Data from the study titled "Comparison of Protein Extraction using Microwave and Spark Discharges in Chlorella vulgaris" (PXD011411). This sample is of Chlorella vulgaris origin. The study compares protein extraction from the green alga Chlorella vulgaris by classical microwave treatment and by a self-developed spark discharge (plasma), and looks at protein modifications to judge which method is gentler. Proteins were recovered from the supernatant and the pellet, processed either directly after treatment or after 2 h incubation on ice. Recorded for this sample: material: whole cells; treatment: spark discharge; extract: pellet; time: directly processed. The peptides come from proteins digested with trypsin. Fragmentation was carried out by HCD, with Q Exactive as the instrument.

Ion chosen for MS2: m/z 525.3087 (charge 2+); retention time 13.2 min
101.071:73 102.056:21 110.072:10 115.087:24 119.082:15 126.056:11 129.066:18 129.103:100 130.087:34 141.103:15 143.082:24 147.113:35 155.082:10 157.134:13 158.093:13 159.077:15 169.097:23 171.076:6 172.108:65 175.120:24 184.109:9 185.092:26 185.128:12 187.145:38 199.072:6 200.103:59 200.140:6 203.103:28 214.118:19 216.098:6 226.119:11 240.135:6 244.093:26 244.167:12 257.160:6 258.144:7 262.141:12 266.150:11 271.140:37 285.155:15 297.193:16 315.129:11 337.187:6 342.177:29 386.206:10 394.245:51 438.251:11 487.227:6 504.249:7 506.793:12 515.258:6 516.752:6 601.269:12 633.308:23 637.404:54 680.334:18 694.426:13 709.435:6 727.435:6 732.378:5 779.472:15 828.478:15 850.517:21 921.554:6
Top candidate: [Carbamidomethyl]-AAAAAPPAKPK (likely, 80%); else another sequence or form (unlikely, 20%)
Neutral mass: 1048.603 Da
Fragment assignments: 147.11: y1, 244.17: y2, 637.40: y6, 779.47: y8, 850.52: y9, 921.55: y10, 129.07: b1, 200.10: b2, 271.14: b3, 342.18: b4, 129.10: y1-H2O, 130.09: y1-NH3, 101.07: a1, 172.11: a2, 214.12: internal AAA, 240.14: internal AAP, 266.15: internal APP, 285.16: internal AAAA, 297.19: internal PAK, 337.19: internal AAPP, 394.25: internal PPAK